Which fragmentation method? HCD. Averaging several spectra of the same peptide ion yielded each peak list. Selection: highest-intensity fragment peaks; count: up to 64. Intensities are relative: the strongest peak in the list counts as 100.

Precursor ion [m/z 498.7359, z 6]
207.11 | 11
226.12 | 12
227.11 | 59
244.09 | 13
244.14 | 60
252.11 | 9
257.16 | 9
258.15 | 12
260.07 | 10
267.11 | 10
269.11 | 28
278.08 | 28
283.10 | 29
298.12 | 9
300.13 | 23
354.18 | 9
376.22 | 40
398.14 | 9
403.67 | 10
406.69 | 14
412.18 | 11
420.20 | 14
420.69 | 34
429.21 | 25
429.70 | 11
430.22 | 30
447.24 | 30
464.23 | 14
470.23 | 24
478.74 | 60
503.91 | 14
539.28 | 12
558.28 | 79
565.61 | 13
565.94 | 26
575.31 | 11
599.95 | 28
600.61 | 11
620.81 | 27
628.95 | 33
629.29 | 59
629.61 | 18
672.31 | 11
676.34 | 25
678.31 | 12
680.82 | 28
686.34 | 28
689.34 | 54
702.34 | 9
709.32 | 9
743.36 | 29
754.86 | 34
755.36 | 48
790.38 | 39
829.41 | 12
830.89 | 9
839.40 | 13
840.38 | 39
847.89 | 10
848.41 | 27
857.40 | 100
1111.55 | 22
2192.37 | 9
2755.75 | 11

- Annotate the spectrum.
  * 376.22 = y3 +TQK
* 539.28 = y4 +Y
* 676.34 = y5 +H
* 226.12 = y5+++
* 790.38 = y6 +N
* 464.23 = y7++ +H
* 1111.55 = y9 +AL
* 620.81 = y10++ +E
* 689.34 = y11++ +H
* 754.86 = y12++ +M
* 847.89 = y14++ +SV
* 565.61 = y14+++
* 599.95 = y15+++ +C
* 628.95 = y16+++ +S
* 244.14 = b2 +SR
* 430.22 = b3 +W
* 558.28 = b4 +Q
* 686.34 = b5 +Q
* 743.36 = b6 +G
* 857.40 = b7 +N
* 429.21 = b7++
* 478.74 = b8++ +V
* 257.16 = y2-H2O
* 258.15 = y2-NH3
* 680.82 = y11-NH3++
* 227.11 = b2-NH3
* 839.40 = b7-H2O
* 840.38 = b7-NH3
* 420.20 = b7-H2O++
* 420.69 = b7-NH3++
* 470.23 = b8-NH3++
* 829.41 = a7
* 252.11 = int HN
* 260.07 = int SCS-H2O
* 267.11 = int HE
* 269.11 = int MH
* 278.08 = int SCS
* 300.13 = int QGN
* 398.14 = int MHE
* 629.29 = y16+++ 13C
* 755.36 = y12++ 13C

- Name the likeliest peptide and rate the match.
    SRWQQGNVFSCSVMHEALHNHYTQK	99%

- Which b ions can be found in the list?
  b2, b3, b4, b5, b6, b7 and b8.

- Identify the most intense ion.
  The peak at m/z 857.40 is assigned to b7, which represents the first 7 residues (SRWQQGN), charge 1+.

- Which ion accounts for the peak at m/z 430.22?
  That's b3 at m/z 430.22, in other words the first 3 residues (SRW), charge 1+.

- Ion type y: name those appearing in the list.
  y3, y4, y5, y6, y7, y9, y10, y11, y12, y14, y15 and y16.